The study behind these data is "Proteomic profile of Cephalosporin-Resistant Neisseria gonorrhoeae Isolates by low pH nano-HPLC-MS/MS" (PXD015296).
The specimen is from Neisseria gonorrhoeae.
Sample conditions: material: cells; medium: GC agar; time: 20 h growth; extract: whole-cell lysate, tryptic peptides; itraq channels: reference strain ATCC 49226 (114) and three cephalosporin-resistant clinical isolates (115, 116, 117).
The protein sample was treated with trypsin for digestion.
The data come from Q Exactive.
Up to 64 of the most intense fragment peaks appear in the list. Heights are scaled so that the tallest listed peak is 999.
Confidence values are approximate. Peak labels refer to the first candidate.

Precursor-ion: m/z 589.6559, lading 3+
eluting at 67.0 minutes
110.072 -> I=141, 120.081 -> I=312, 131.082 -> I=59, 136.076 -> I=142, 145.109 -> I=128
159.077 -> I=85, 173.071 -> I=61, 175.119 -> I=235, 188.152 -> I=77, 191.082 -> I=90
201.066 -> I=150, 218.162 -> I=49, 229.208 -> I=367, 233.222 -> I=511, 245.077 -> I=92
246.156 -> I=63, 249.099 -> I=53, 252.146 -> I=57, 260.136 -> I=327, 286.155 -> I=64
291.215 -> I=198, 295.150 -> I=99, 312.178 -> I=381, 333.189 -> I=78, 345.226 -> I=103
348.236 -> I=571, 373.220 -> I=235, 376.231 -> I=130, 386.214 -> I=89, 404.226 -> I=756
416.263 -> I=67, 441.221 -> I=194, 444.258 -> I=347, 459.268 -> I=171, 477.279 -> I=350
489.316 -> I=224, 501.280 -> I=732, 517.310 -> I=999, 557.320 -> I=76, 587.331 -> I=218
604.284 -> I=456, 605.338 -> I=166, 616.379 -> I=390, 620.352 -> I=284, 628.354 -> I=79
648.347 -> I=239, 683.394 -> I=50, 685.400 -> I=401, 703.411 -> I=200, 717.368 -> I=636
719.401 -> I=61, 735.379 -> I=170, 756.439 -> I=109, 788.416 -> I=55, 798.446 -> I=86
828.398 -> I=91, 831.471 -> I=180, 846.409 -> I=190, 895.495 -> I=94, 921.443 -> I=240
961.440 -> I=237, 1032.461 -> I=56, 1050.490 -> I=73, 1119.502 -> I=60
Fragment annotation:
mz,ion
175.119,y1 +R
798.446,y8
895.495,y9 +P
557.320,b4
628.354,b5 +A
120.081,F immonium
145.109,intact tag
Possible identities: {"[iTRAQ4plex]-QIGNAFPPPVAEAVGR": "tentative"}
Likely also present: [iTRAQ4plex]-DLAGFSADELYEHR (3+, m/z 589.62): y2 312.178, b2 373.220, y3 441.221, b3 444.258, b4 501.280, y4 604.284, b5 648.347, y5 717.368, b6 735.379, y6 846.409, b8 921.443, y7 961.440, b9 1050.490, y9 1119.502